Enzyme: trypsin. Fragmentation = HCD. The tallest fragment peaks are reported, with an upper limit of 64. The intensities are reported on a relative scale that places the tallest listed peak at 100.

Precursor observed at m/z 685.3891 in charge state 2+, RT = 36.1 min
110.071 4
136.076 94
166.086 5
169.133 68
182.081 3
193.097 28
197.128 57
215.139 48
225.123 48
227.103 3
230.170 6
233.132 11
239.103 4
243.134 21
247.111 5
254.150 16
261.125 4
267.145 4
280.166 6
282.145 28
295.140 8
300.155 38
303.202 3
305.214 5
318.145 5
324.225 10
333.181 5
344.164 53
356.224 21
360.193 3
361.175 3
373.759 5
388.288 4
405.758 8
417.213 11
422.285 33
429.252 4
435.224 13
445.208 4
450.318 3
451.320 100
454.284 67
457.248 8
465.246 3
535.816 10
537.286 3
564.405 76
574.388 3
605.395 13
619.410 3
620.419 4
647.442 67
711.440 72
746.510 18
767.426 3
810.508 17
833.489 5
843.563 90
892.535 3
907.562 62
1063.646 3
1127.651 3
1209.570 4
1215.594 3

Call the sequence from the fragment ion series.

In neutral form, the 2+ precursor at m/z 685.3891 has a mass of 1368.764 Da.

y ions: C-terminus first, starting mass water plus a proton (19.018):
y1 451.320: +432.302 = K(+304.21)
y2 564.405: +113.085 = L/I
y3 711.440: +147.035 = M(+15.99)
y4 810.508: +99.068 = V
y5 907.562: +97.054 = P
y7 1127.651: +220.089 = maybe G + Y; order not shown
Gap between the last y ion and the whole peptide (MH+): 242.12 = maybe E + L/I, or N + Q; order not shown

Reading the b ions from the N-terminus, with a proton (1.007) as the start:
b2 243.134: +242.127 = maybe E + L/I; order not shown
b3 300.155: +57.021 = G

The complement of y 907.562 lies 163.06 from b 300.155: Y

Together the steps give [242.127]GYPVM(ox)LK(tmtpro), with each open stretch written as its mass. Leu and Ile weigh the same, so both are written L.

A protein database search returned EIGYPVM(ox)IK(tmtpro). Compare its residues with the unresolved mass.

The gap of 242.127 is EI, calculated 242.127.
Total: 1368.765 Da calculated, 1368.764 Da from the precursor.

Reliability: firm, 99%
Explained peaks: 451.320 [y1], 564.405 [y2], 711.440 [y3], 810.508 [y4], 405.758 [y4 2+], 907.562 [y5], 454.284 [y5 2+], 535.816 [y6 2+], 1127.651 [y7], 243.134 [b2], 300.155 [b3], 647.442 [y3-CH4SO], 746.510 [y4-CH4SO], 373.759 [y4-CH4SO 2+], 843.563 [y5-CH4SO], 422.285 [y5-CH4SO 2+], 1063.646 [y7-CH4SO], 225.123 [b2-H2O], 282.145 [b3-H2O], 445.208 [b4-H2O], 215.139 [a2], 169.133 [internal PV-CO], 197.128 [internal PV], 247.111 [internal VM(ox)], 261.125 [internal YP], 318.145 [internal GYP], 344.164 [internal PVM(ox)], 360.193 [internal YPV], 417.213 [internal GYPV], 457.248 [internal PVM(ox)I], 136.076 [immonium Y], 305.214 [whole tag]